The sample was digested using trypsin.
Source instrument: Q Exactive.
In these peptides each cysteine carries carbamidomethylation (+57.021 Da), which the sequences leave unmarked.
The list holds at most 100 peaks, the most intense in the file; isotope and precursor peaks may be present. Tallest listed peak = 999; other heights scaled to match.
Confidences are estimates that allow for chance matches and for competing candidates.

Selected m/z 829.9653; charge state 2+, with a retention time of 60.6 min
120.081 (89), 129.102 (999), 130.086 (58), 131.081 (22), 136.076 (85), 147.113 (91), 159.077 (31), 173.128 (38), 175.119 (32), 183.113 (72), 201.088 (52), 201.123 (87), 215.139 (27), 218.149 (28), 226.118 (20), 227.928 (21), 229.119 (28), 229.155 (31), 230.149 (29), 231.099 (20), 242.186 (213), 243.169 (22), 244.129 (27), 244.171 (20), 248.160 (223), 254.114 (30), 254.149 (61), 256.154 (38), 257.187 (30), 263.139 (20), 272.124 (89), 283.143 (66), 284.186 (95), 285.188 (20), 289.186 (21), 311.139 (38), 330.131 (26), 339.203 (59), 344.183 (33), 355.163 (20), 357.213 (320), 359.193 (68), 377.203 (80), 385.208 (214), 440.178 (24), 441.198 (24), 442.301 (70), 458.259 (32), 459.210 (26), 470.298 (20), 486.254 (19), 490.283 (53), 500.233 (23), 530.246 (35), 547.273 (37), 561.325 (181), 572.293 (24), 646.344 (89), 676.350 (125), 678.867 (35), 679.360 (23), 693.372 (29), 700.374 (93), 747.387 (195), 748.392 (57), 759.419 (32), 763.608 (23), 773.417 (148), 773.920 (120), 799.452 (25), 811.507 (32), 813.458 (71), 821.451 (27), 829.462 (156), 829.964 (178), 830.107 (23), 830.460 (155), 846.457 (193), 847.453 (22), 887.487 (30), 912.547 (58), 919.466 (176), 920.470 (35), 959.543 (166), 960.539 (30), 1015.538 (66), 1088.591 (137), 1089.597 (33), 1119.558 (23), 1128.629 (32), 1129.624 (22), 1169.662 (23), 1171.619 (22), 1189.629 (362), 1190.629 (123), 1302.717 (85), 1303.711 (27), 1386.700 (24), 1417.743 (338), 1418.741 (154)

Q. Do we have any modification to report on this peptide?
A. Modifications to report: none.

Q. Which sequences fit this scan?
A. IKDITELVADALETK (confidence 99%)

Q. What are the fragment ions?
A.
| m/z | ion |
|---|---|
| 129.102 | y_1-18 |
| 130.086 | y_1-17 |
| 147.113 | y_1 |
| 201.123 | DI-28 internal |
| 215.139 | IT internal |
| 229.119 | DI internal |
| 230.149 | y_2-18 |
| 231.099 | TE internal |
| 242.186 | b_2 |
| 244.129 | KD internal |
| 248.160 | y_2 |
| 339.203 | b_3-18 |
| 344.183 | ITE internal |
| 357.213 | b_3 |
| 359.193 | y_3-18 |
| 377.203 | y_3 |
| 442.301 | a_4 |
| 458.259 | KDIT internal |
| 459.210 | DITE internal |
| 470.298 | b_4 |
| 490.283 | y_4 |
| 561.325 | y_5 |
| 676.350 | y_6 |
| 700.374 | y_13-18(2+) |
| 747.387 | y_7 |
| 748.392 | y_7 isotope |
| 773.417 | y_14(2+) |
| 773.920 | y_14(2+) isotope |
| 821.451 | parent-17(2+) |
| 829.964 | parent(2+) |
| 830.460 | parent(2+) isotope |
| 846.457 | y_8 |
| 847.453 | y_8 isotope |
| 912.547 | b_8 |
| 959.543 | y_9 |
| 960.539 | y_9 isotope |
| 1088.591 | y_10 |
| 1089.597 | y_10 isotope |
| 1171.619 | y_11-18 |
| 1189.629 | y_11 |
| 1190.629 | y_11 isotope |
| 1302.717 | y_12 |
| 1303.711 | y_12 isotope |
| 1417.743 | y_13 |
| 1418.741 | y_13 isotope |

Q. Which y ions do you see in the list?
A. y1, y2, y3, y4, y5, y6, y7, y8, y9, y10, y11, y12, y13 and y14.

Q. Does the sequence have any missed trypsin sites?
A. The missed-cleavage count is 1, with no cut after K2.

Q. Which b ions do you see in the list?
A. b2, b3, b4 and b8.